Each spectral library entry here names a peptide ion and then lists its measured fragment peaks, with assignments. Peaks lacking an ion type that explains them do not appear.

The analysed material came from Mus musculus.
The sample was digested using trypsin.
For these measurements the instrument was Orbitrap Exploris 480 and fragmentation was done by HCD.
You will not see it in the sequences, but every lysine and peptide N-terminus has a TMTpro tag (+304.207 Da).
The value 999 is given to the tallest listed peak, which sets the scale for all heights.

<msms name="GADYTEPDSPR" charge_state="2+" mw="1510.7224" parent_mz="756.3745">
<mzs>158.0934 175.1202 213.0884 255.1471 272.1738 300.1207 305.2167 341.1957 342.1794 359.2062 362.2385 405.2811 433.2754 457.2073 548.3038 554.2610 571.2870 683.3732 700.3311 711.3687 747.3691 794.4067 801.3792 812.4172 913.4653 923.4487 941.4603 964.4435 1079.4703 1150.5059 1153.5428</mzs>
<intensities>26 201 42 237 122 60 41 32 83 999 60 22 56 29 255 135 498 30 30 110 38 47 40 118 68 38 269 542 38 21 121</intensities>
<annotation>"y1-NH3" "y1" "internal-PD" "y2-NH3" "y2" "internal-PDS" "tag ion" "y3-H2O" "y3-NH3" "y3" "b1" "a2" "b2" "y4-NH3" "b3" "y5-NH3" "y5" "a4" "y6" "b4" "prec-H2O++" "b5-H2O" "y7" "b5" "a6" "b6-H2O" "b6" "y8" "y9" "y10" "b8"</annotation>
</msms>
Chance of being right: 99%

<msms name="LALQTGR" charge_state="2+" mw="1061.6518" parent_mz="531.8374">
<mzs>157.1095 158.0935 175.1202 215.1155 232.1423 305.2163 313.1897 316.1638 333.1907 390.3062 418.3012 444.2235 461.2495 489.3392 574.3352 574.4288 602.4238 628.3457 645.3717 730.4846 831.5364</mzs>
<intensities>95 520 999 221 151 464 98 205 156 186 571 137 131 840 116 127 630 87 322 234 70</intensities>
<annotation>"y1-H2O" "y1-NH3" "y1" "y2-NH3" "y2" "tag ion" "internal-ALQ" "y3-NH3" "y3" "a1" "b1" "y4-NH3" "y4" "b2" "y5" "a3" "b3" "y6-NH3" "y6" "b4" "b5"</annotation>
</msms>
Chance of being right: 99%

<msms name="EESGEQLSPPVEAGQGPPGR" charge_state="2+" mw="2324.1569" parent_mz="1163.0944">
<mzs>175.1200 305.2160 329.1951 406.2645 409.2219 423.2249 426.2486 434.2597 466.2446 483.2705 494.2642 535.3089 563.3035 581.3100 611.3301 622.3403 650.3360 668.3511 707.3581 739.3889 808.4057 836.4012 868.4328 936.4662 964.4606 1049.5502 1064.5552 1077.5457 1143.5972 1144.5833 1146.5680 1154.0856 1154.5869 1230.6287 1231.6169 1248.6407 1361.7255 1472.7606 1489.7848 1586.8018 1618.8273 1675.8505 1762.8831 1891.9269</mzs>
<intensities>149 93 73 97 222 77 404 483 109 348 61 94 410 69 83 70 251 268 192 751 213 608 302 230 964 166 399 737 75 318 394 108 309 62 65 999 401 133 269 69 91 215 296 216</intensities>
<annotation>"y1" "tag ion" "y3" "a1" "y4-NH3" "internal-PPVE" "y4" "b1" "y5-NH3" "y5" "internal-PPVEA" "a2" "b2" "y12++" "y6" "a3" "b3" "y7" "b4" "y8" "a5" "b5" "y9" "a6" "b6" "a7" "y11" "b7" "y12-H2O" "y12-NH3" "b8-H2O" "prec-H2O++" "prec-NH3++" "y13-H2O" "y13-NH3" "y13" "y14" "y15-NH3" "y15" "b12" "y16" "y17" "y18" "y19"</annotation>
</msms>
Chance of being right: 99%

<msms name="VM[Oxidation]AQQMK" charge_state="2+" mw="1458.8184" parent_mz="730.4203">
<mzs>305.2154 376.2902 404.2851 451.3228 487.3232 551.3226 558.3608 582.3644 686.4210 693.3972 698.4240 710.4222 814.4799 838.4827 878.4798 909.5210 945.5233 992.5590 1056.5597</mzs>
<intensities>185 580 441 428 104 72 97 233 216 79 999 230 214 145 85 162 123 374 78</intensities>
<annotation>"tag ion" "a1" "b1" "y1" "b2-CH4SO" "b2" "b3-CH4SO" "y2" "b4-CH4SO" "y3-NH3" "prec-CH4SO++" "y3" "b5-CH4SO" "y4" "b5" "y5" "b6-CH4SO" "y6-CH4SO" "y6"</annotation>
</msms>
Chance of being right: 99%

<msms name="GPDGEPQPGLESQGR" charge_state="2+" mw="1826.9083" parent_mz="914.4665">
<mzs>158.0935 175.1201 226.1201 305.2164 334.2429 362.2377 397.2103 399.1537 447.2339 574.3192 576.2772 631.3408 732.3883 760.3844 826.4088 843.4374 905.4598 957.5029 985.4975 1051.5217 1068.5496 1197.5956 1236.6024 1254.6146 1466.6989</mzs>
<intensities>46 146 74 184 36 206 55 42 263 396 39 60 141 471 156 446 84 46 246 90 972 38 38 999 111</intensities>
<annotation>"y1-NH3" "y1" "internal-PQ" "tag ion" "a1" "b1" "internal-PGLE" "internal-PDGE" "y4" "b3" "y5" "b4" "a5" "b5" "y8-NH3" "y8" "prec-H2O++" "a7" "b7" "y10-NH3" "y10" "y11" "y12-H2O" "y12" "y14"</annotation>
</msms>
Chance of being right: 99%

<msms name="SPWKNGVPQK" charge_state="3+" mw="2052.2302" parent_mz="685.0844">
<mzs>305.2162 392.2488 451.3230 579.3824 639.8730 676.4361 689.4077 775.5051 946.5580 1278.7395 1377.8126</mzs>
<intensities>155 229 234 64 222 999 196 83 153 33 64</intensities>
<annotation>"tag ion" "b1" "y1" "y2" "b6++" "y3" "b7++" "y4" "y6" "b6" "b7"</annotation>
</msms>
Chance of being right: 85%